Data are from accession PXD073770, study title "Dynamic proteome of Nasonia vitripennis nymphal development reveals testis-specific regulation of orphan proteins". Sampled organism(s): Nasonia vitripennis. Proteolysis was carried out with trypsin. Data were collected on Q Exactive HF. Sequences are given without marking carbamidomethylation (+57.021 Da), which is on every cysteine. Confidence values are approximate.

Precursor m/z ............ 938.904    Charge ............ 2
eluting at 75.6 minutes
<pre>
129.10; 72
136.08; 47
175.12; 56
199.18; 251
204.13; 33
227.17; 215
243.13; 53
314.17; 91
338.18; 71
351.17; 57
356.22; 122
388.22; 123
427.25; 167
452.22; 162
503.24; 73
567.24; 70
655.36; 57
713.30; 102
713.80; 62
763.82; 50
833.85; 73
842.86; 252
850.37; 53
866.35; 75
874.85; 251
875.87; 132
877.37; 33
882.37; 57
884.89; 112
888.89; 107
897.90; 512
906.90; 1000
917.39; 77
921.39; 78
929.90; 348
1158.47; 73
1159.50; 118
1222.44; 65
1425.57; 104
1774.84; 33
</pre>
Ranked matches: unidentified
Precursor neutral mass: 1875.793 Da